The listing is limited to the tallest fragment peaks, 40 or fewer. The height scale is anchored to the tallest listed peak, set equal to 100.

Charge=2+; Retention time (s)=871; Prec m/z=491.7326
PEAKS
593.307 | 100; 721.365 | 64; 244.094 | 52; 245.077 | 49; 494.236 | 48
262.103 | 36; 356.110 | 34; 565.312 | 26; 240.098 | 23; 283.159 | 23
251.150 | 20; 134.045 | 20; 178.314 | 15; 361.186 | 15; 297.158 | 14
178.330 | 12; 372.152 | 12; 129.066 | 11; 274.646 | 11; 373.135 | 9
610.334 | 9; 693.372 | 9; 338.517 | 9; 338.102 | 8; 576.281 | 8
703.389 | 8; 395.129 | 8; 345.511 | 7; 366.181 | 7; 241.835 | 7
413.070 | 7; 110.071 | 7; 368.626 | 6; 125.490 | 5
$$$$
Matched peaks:
- 593.307: b5
- 721.365: b6
- 244.094: y2-H2O
- 245.077: y2-NH3
- 494.236: b4
- 262.103: y2
- 565.312: a5
- 251.150: b2
- 134.045: y1
- 361.186: b6(2+)
- 297.158: b5(2+)
- 372.152: y3-H2O
- 373.135: y3-NH3
- 693.372: a6
- 576.281: b5-NH3
- 366.181: b3
- 110.071: immonium H
Interpretation: LHDQVQQD (very high, 99%)
Mods: none
Elemental formula: C40H63N13O16
Precursor mass error: -0.9 ppm
Backbone bonds with an ion: 6 of 7
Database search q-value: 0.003
Cleavage: one end was not made by the enzyme
Order not shown by the fragments: L1-H2

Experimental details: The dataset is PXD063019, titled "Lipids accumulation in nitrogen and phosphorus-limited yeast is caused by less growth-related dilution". The study's record names Yarrowia lipolytica and Rhodotorula toruloides. Sample conditions: strain: IFO0880; material: cells; method: label-free data-dependent acquisition, Orbitrap Fusion Lumos. Protease used: trypsin. Precursor fragmentation: HCD.